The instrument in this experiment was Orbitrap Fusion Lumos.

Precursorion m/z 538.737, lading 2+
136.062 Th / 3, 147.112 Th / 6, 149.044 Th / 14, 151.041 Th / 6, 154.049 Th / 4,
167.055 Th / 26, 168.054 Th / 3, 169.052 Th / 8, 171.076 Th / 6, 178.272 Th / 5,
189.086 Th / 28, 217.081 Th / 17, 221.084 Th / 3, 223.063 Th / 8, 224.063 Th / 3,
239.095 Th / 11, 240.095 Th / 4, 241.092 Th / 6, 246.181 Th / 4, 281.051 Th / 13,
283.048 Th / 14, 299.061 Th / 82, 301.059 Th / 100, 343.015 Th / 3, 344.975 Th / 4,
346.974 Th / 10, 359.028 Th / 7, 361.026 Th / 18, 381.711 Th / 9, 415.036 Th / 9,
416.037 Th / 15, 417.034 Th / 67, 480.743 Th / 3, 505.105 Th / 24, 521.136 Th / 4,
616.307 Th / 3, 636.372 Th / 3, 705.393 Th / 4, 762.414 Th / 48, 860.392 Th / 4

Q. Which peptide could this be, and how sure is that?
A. SEGS[+79.9663]VYQVK
P(correct): 99%

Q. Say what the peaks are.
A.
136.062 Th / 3 ?, 147.112 Th / 6 y1, 149.044 Th / 14 ?, 151.041 Th / 6 ?, 154.049 Th / 4 ?,
167.055 Th / 26 ?, 168.054 Th / 3 ?, 169.052 Th / 8 ?, 171.076 Th / 6 ?, 178.272 Th / 5 ?,
189.086 Th / 28 a2, 217.081 Th / 17 b2, 221.084 Th / 3 ?, 223.063 Th / 8 ?, 224.063 Th / 3 ?,
239.095 Th / 11 ?, 240.095 Th / 4 ?, 241.092 Th / 6 ?, 246.181 Th / 4 y2, 281.051 Th / 13 ?,
283.048 Th / 14 ?, 299.061 Th / 82 ?, 301.059 Th / 100 ?, 343.015 Th / 3 ?, 344.975 Th / 4 ?,
346.974 Th / 10 ?, 359.028 Th / 7 ?, 361.026 Th / 18 ?, 381.711 Th / 9 y7-98(2+), 415.036 Th / 9 ?,
416.037 Th / 15 ?, 417.034 Th / 67 ?, 480.743 Th / 3 ?, 505.105 Th / 24 ?, 521.136 Th / 4 ?,
616.307 Th / 3 ?, 636.372 Th / 3 y5, 705.393 Th / 4 y6-98, 762.414 Th / 48 y7-98, 860.392 Th / 4 y7

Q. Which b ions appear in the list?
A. b2.